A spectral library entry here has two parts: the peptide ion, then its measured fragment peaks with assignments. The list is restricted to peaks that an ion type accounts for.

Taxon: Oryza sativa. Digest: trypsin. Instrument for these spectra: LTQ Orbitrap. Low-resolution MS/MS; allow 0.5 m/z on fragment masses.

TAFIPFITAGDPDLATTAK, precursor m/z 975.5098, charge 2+
319.87 159 b3
405.17 92 a4
420.13 44 y4
433.12 87 b4
512.29 37 b5-H2O
530.19 72 b5
677.34 163 b6
719.35 34 y7
759.45 952 y15 2+
772.19 76 b7-H2O
773.19 38 b7-H2O 13C
790.19 445 b7
791.34 88 b7 13C
798.42 59 y8-H2O
816.27 854 y8
817.39 107 y8 13C
873.22 83 b8-H2O
889.60 330 y17 2+
891.42 177 b8
892.44 52 b8 13C
931.36 378 y9
932.55 29 y9 13C
944.33 412 b9-H2O
945.23 156 b9-H2O 13C
962.19 379 b9
963.22 69 b9 13C
988.53 96 y10
1001.34 143 b10-H2O
1002.47 81 b10-H2O 13C
1019.27 64 b10
1059.43 435 y11
1060.63 108 y11 13C
1116.53 42 b11-H2O
1134.23 372 b11
1135.38 200 b11 13C
1160.41 618 y12
1161.47 292 y12 13C
1273.78 202 y13
1346.64 26 b13
1499.77 23 y15-H2O
1517.78 999 y15
1518.70 518 y15 13C
Confidence: 99%

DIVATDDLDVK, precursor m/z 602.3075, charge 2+
229.07 337 b2
246.34 38 y2
328.17 258 b3
371.30 47 a4
474.33 81 y4
488.42 478 y9 2+
500.25 184 b5
593.08 703 precursor-H2O 2+
615.20 69 b6
687.30 62 y6-NH3
704.23 147 y6
805.23 457 y7
843.30 86 b8
876.42 999 y8
940.36 79 b9-H2O
957.46 192 y9-H2O
975.22 983 y9
1057.47 190 b10
Confidence: 95%

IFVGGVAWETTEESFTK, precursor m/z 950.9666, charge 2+
474.22 100 b5
482.39 127 y4
545.22 79 a6
573.35 176 b6
611.34 115 y5
612.37 22 y5 13C
616.37 69 a7
644.21 238 b7
740.50 133 y6
812.09 118 y15-H2O 2+ or b8-H2O
820.83 314 y15 2+
830.28 260 b8
831.22 36 b8 13C
841.34 127 y7
842.36 64 y7 13C
924.29 113 y8-H2O
942.28 221 y8
1053.44 42 y9-H2O
1060.34 34 b10
1071.38 575 y9
1072.42 97 y9 13C
1239.37 41 y10-H2O
1257.40 999 y10
1258.47 255 y10 13C
1328.43 914 y11
1329.43 275 y11 13C
1401.48 47 b13-H2O
1419.36 148 b13
1420.35 53 b13 13C
1427.55 127 y12
1484.35 181 y13
1485.20 49 y13 13C
1523.58 49 y14-H2O
1541.52 338 y14
1542.52 74 y14 13C
1635.65 35 b15-H2O
1736.71 25 b16-H2O
Confidence: 99%